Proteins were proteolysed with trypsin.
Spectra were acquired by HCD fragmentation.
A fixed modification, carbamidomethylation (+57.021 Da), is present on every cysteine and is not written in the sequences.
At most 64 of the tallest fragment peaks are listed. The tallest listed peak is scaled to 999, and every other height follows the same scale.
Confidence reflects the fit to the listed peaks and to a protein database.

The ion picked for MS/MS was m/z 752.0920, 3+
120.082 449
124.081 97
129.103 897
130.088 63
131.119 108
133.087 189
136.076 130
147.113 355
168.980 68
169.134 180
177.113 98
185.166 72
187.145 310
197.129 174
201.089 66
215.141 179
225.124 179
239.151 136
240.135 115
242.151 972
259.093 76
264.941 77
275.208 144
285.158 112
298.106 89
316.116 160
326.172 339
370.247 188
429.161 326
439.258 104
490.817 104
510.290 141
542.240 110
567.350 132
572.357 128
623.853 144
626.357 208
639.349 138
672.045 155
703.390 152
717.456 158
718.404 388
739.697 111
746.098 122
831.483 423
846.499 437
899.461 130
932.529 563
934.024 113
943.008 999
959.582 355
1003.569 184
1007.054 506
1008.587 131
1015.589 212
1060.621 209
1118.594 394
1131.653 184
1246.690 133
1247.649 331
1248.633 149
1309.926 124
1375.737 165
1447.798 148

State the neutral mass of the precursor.
The value is 2253.254 Da, the product of (m/z − 1.00728) and 3.

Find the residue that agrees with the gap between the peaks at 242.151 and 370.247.
Difference 128.096, in line with lysine (K) (residue mass 128.095).

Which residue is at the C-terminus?
That is lysine (K).

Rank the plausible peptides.
LQKPVEIAEDATLEETLVKK
Confidence: 0.99

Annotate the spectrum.
129.103: y1-H2O, 130.088: y1-NH3, 147.113: y1, 177.113: b3-NH3^2, 225.124: b2-NH3, 242.151: b2, 275.208: y2, 298.106: int. AED-H2O, 316.116: int. AED, 326.172: int. PVE, 370.247: b3, 439.258: int. PVEI, 623.853: y11^2, 639.349: b12-H2O^2, 717.456: y6, 746.098: prec-H2O^3, 846.499: y7, 934.024: y17-H2O^2, 943.008: y17^2, 959.582: y8, 1007.054: y18^2, 1008.587: b9, 1060.621: y9, 1131.653: y10, 1246.690: y11, 1375.737: y12

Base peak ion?
m/z 943.008 is labelled y17^2, which refers to the last 17 residues (PVEIAEDATLEETLVKK), charge 2+.

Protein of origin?
PIN2/TERF1-interacting telomerase inhibitor 1 (PINX1, Q96BK5), residues 302 to 321.

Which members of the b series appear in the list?
b2, b3 and b9.